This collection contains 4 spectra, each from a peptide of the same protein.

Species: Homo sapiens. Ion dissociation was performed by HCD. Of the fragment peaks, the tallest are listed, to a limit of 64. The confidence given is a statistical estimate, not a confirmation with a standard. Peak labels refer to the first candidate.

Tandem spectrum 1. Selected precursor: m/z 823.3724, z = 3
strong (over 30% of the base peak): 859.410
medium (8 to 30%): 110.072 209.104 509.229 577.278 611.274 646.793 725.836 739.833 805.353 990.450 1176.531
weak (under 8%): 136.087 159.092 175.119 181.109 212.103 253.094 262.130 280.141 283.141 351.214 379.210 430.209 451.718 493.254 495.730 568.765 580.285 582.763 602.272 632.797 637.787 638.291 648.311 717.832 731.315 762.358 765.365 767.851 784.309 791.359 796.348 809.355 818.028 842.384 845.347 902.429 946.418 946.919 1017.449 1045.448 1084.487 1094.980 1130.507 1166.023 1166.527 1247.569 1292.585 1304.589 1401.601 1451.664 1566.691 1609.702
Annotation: 175.119 -> y1 +R | 577.278 -> y5 | 648.311 -> y6 +A | 762.358 -> y7 +N | 859.410 -> y8 +P | 430.209 -> y8(2+) | 990.450 -> y9 +M | 495.730 -> y9(2+) | 1176.531 -> y10 +W | 1247.569 -> y11 +A | 1304.589 -> y12 +G | 1451.664 -> y13 +F | 1566.691 -> y14 +D | 1045.448 -> y19(2+) | 1094.980 -> y20(2+) +V | 1130.507 -> y21(2+) +A | 1166.023 -> y22(2+) +A | 209.104 -> b2 +HA | 280.141 -> b3 +A | 379.210 -> b4 +V | 493.254 -> b5 +N | 580.285 -> b6 +S | 765.365 -> b8 +GQ | 902.429 -> b9 +H | 451.718 -> b9(2+) | 1017.449 -> b10 +D | 509.229 -> b10(2+) | 582.763 -> b11(2+) +F | 611.274 -> b12(2+) +G | 1292.585 -> b13 +A | 646.793 -> b13(2+) | 739.833 -> b14(2+) +W | 1609.702 -> b15 +M | 805.353 -> b15(2+) | 946.418 -> b18(2+) +PNA | 842.384 -> y8-NH3 | 262.130 -> b3-H2O | 602.272 -> b12-H2O(2+) | 637.787 -> b13-H2O(2+) | 731.315 -> b14-NH3(2+) | 796.348 -> b15-H2O(2+) | 181.109 -> a2 | 351.214 -> a4 | 212.103 -> int. PN | 253.094 -> int. HD | 283.141 -> int. PNA | 110.072 -> immonium H | 159.092 -> immonium W | 638.291 -> b13-H2O(2+)+i | 946.919 -> b18(2+)+i | 1166.527 -> y22(2+)+i
Putative IDs:
* HAAVNSGQHDFGAWMPNAPSSMR: 0.99

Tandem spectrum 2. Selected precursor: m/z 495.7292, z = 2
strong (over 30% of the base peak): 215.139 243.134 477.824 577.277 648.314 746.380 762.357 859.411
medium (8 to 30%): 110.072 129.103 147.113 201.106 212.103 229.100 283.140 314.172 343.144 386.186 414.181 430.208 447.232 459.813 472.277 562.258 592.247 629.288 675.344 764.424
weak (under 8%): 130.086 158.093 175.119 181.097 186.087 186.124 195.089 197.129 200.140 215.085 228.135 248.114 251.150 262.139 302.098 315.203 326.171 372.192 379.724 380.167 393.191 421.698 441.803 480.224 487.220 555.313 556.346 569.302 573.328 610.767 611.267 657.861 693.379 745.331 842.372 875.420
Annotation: 175.119 -> y1 +R | 393.191 -> y3 +SM | 480.224 -> y4 +S | 577.277 -> y5 +P | 648.314 -> y6 +A | 762.357 -> y7 +N | 859.411 -> y8 +P | 430.208 -> y8(2+) | 229.100 -> b2 +MP | 343.144 -> b3 +N | 414.181 -> b4 +A | 158.093 -> y1-NH3 | 745.331 -> y7-NH3 | 421.698 -> y8-NH3(2+) | 201.106 -> a2 | 386.186 -> a4 | 487.220 -> precursor-NH3(2+) | 283.140 -> int. PNA
Putative IDs:
* MPNAPSSMR: 0.99

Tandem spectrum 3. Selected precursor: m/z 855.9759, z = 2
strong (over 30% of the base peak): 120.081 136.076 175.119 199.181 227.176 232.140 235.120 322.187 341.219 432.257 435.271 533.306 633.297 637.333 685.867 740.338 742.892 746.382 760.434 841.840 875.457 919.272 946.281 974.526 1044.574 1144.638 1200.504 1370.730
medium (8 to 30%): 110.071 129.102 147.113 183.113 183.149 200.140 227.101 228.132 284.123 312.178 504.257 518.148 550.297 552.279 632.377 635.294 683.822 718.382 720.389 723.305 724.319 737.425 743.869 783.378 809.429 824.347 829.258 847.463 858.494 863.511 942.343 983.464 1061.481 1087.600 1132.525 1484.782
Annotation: 175.119 -> y1 +R | 232.140 -> y2 +G | 432.257 -> y4 +SI | 533.306 -> y5 +T | 632.377 -> y6 +V | 760.434 -> y7 +Q | 875.457 -> y8 +D | 974.526 -> y9 +V | 1087.600 -> y10 +L | 1144.638 -> y11 +G | 1370.730 -> y13 +PE | 685.867 -> y13(2+) | 1484.782 -> y14 +N | 742.892 -> y14(2+) | 227.176 -> b2 +LL | 341.219 -> b3 +N | 737.425 -> b7 | 720.389 -> b7-NH3 | 199.181 -> a2 | 847.463 -> precursor-NH3(2+) | 227.101 -> int. PE | 284.123 -> int. PEG
Putative IDs:
* LLNPEGLVDQVTSIGR: 0.99

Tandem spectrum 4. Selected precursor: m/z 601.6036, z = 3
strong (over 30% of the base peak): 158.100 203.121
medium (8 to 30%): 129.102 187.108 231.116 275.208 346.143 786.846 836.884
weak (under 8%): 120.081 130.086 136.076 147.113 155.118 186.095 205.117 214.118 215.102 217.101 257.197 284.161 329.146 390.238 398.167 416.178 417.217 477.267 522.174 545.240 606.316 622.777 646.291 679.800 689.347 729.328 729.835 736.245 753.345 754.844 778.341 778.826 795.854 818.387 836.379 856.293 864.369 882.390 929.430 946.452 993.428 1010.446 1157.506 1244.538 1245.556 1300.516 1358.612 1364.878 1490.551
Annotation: 147.113 -> y1 +K | 275.208 -> y2 +K | 390.238 -> y3 +D | 477.267 -> y4 +S | 606.316 -> y5 +E | 753.345 -> y6 +M(+15.99) | 882.390 -> y7 +E | 1010.446 -> y8 +Q | 1157.506 -> y9 +F | 1244.538 -> y10 +S | 622.777 -> y10(2+) | 679.800 -> y11(2+) +N | 729.328 -> y12(2+) +V | 786.846 -> y13(2+) +D | 836.379 -> y14(2+) +V | 231.116 -> b2 +MV | 346.143 -> b3 +D | 646.291 -> b6 +VNS | 129.102 -> y1-H2O | 130.086 -> y1-NH3 | 257.197 -> y2-H2O | 187.108 -> y3-NH3(2+) | 689.347 -> y6-CH4SO | 818.387 -> y7-CH4SO | 864.369 -> y7-H2O | 946.452 -> y8-CH4SO | 993.428 -> y8-NH3 | 754.844 -> y13-CH4SO(2+) | 778.341 -> y13-NH3(2+) | 203.121 -> a2 | 214.118 -> int. VN | 215.102 -> int. VD | 329.146 -> int. DVN | 416.178 -> int. DVNS | 120.081 -> immonium F | 729.835 -> y12(2+)+i | 836.884 -> y14(2+)+i
Putative IDs:
* MVDVNSFQEM(+15.99)ESDKK: 0.99

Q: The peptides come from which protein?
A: Hydroperoxide isomerase ALOXE3 (ALOXE3, Q9BYJ1).

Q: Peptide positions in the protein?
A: MVDVNSFQEMESDKK (156-170), LLNPEGLVDQVTSIGR (455-470), HAAVNSGQHDFGAWMPNAPSSMR (588-610), MPNAPSSMR (602-610).

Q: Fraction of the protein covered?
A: 54 of 711 residues (8%).